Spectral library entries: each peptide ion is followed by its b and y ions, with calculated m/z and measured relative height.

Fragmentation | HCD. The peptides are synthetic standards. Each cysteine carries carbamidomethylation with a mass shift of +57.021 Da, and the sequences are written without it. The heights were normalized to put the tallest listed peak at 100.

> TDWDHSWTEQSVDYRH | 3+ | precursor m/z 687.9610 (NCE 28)
mz: 776.369, int: 100 (y6)
mz: 590.268, int: 96 (y4)
mz: 475.241, int: 96 (y3)
mz: 689.337, int: 53 (y5)
mz: 156.077, int: 45 (y1)
mz: 904.427, int: 36 (y7)
mz: 217.082, int: 33 (b2)
mz: 1158.449, int: 25 (b9)
mz: 1029.406, int: 19 (b8)
mz: 742.279, int: 18 (b6)
mz: 928.358, int: 18 (b7)
mz: 345.172, int: 17 (y5^2)
mz: 388.688, int: 16 (y6^2)
mz: 579.728, int: 14 (b9^2)
mz: 655.247, int: 14 (b5)
mz: 772.847, int: 13 (y12^2)
mz: 452.717, int: 12 (y7^2)
mz: 923.401, int: 12 (y14^2)
mz: 1033.470, int: 11 (y8)
mz: 312.178, int: 11 (y2)
mz: 238.124, int: 10 (y3^2)
mz: 515.207, int: 10 (b8^2)
mz: 830.361, int: 8 (y13^2)
mz: 953.903, int: 8 (b15^2)
mz: 295.638, int: 8 (y4^2)
mz: 567.762, int: 8 (y9^2)
mz: 643.757, int: 7 (b10^2)
mz: 1134.517, int: 6 (y9)
mz: 704.318, int: 6 (y11^2)
mz: 1286.507, int: 6 (b10)
mz: 517.239, int: 5 (y8^2)
mz: 464.683, int: 4 (b7^2)
mz: 687.273, int: 4 (b11^2)
mz: 518.188, int: 4 (b4)
mz: 980.914, int: 3 (y15^2)
mz: 1373.539, int: 3 (b11)
mz: 403.161, int: 3 (b3)
mz: 1320.597, int: 2 (y10)
mz: 1407.629, int: 2 (y11)
mz: 660.802, int: 2 (y10^2)
mz: 1587.635, int: 1 (b13)

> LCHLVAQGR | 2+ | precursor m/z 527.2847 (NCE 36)
mz: 643.389, int: 100 (y6)
mz: 530.305, int: 84 (y5)
mz: 780.448, int: 75 (y7)
mz: 390.727, int: 54 (y7^2)
mz: 175.119, int: 50 (y1)
mz: 411.181, int: 46 (b3)
mz: 431.236, int: 38 (y4)
mz: 470.743, int: 20 (y8^2)
mz: 940.478, int: 9 (y8)
mz: 232.140, int: 8 (y2)
mz: 360.199, int: 8 (y3)
mz: 274.122, int: 7 (b2)

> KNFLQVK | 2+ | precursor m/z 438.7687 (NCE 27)
mz: 748.435, int: 100 (y6)
mz: 634.392, int: 48 (y5)
mz: 147.113, int: 30 (y1)
mz: 487.324, int: 20 (y4)
mz: 246.181, int: 19 (y2)
mz: 374.240, int: 14 (y3)
mz: 730.425, int: 11 (b6)
mz: 631.356, int: 11 (b5)
mz: 244.166, int: 8 (y4^2)
mz: 243.145, int: 5 (b2)
mz: 390.214, int: 5 (b3)
mz: 316.182, int: 3 (b5^2)
mz: 252.152, int: 1 (b4^2)
mz: 317.700, int: 1 (y5^2)

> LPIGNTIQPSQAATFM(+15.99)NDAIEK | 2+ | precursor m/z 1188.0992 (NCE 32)
mz: 1538.716, int: 100 (y14)
mz: 837.483, int: 61 (b8)
mz: 596.340, int: 47 (b6)
mz: 211.144, int: 39 (b2)
mz: 689.346, int: 31 (y6)
mz: 709.424, int: 29 (b7)
mz: 460.277, int: 28 (y4)
mz: 1084.498, int: 28 (y9)
mz: 495.293, int: 24 (b5)
mz: 276.155, int: 22 (y2)
mz: 1226.572, int: 21 (y11)
mz: 1155.535, int: 18 (y10)
mz: 389.239, int: 17 (y3)
mz: 836.382, int: 16 (y7)
mz: 983.450, int: 15 (y8)
mz: 575.304, int: 14 (y5)
mz: 1441.663, int: 12 (y13)
mz: 1291.700, int: 11 (b13)
mz: 1220.663, int: 10 (b12)
mz: 381.250, int: 10 (b4)
mz: 769.861, int: 8 (y14^2)
mz: 147.113, int: 8 (y1)
mz: 1666.774, int: 7 (y15)
mz: 1131.557, int: 7 (y21^2)
mz: 324.228, int: 7 (b3)

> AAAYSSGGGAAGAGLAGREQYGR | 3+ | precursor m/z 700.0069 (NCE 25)
mz: 861.419, int: 100 (y19^2)
mz: 817.903, int: 60 (y18^2)
mz: 774.387, int: 46 (y17^2)
mz: 214.119, int: 29 (b3)
mz: 942.951, int: 23 (y20^2)
mz: 745.877, int: 16 (y16^2)
mz: 143.081, int: 14 (b2)
mz: 978.470, int: 11 (y21^2)
mz: 717.366, int: 9 (y15^2)
mz: 377.182, int: 8 (b4)
mz: 653.337, int: 8 (y13^2)
mz: 617.818, int: 5 (y12^2)
mz: 464.214, int: 5 (b5)
mz: 852.408, int: 4 (b20^2)
mz: 688.855, int: 4 (y14^2)
mz: 551.246, int: 2 (b6)
mz: 523.262, int: 1 (y4)
mz: 933.940, int: 1 (b21^2)
mz: 608.267, int: 1 (b7)
mz: 553.789, int: 1 (y10^2)
mz: 665.289, int: 1 (b8)
mz: 589.307, int: 1 (y11^2)
mz: 722.310, int: 1 (b9)
mz: 1013.988, int: 1 (y22^2)
mz: 793.348, int: 1 (b10)
mz: 864.385, int: 1 (b11)
mz: 433.217, int: 1 (y7^2)
mz: 652.305, int: 1 (y5)
mz: 468.736, int: 1 (y8^2)

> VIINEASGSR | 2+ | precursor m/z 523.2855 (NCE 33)
mz: 833.411, int: 100 (y8)
mz: 720.327, int: 63 (y7)
mz: 213.160, int: 54 (b2)
mz: 477.242, int: 28 (y5)
mz: 606.284, int: 23 (y6)
mz: 406.204, int: 20 (y4)
mz: 175.119, int: 19 (y1)
mz: 946.495, int: 9 (y9)
mz: 319.172, int: 5 (y3)
mz: 417.209, int: 5 (y8^2)
mz: 360.667, int: 4 (y7^2)
mz: 569.329, int: 4 (b5)
mz: 326.244, int: 3 (b3)
mz: 262.151, int: 3 (y2)

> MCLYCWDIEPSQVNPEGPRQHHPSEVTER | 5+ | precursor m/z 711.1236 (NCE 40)
mz: 817.405, int: 100 (y7)
mz: 175.119, int: 72 (y1)
mz: 292.078, int: 69 (b2)
mz: 405.162, int: 64 (b3)
mz: 878.430, int: 62 (y15^2)
mz: 765.382, int: 48 (y13^2)
mz: 935.451, int: 31 (y16^2)
mz: 720.352, int: 22 (y6)
mz: 504.278, int: 21 (y4)
mz: 984.985, int: 20 (y17^2)
mz: 568.226, int: 18 (b4)
mz: 1092.531, int: 16 (y19^2)
mz: 633.320, int: 13 (y5)
mz: 1049.015, int: 9 (y18^2)
mz: 954.464, int: 8 (y8)
mz: 829.903, int: 8 (y14^2)
mz: 405.209, int: 8 (y3)
mz: 304.162, int: 7 (y2)
mz: 728.256, int: 7 (b5)
mz: 477.736, int: 7 (y8^2)
mz: 1029.363, int: 7 (b7)
mz: 1091.523, int: 6 (y9)
mz: 736.871, int: 5 (y12^2)
mz: 623.970, int: 4 (y16^3)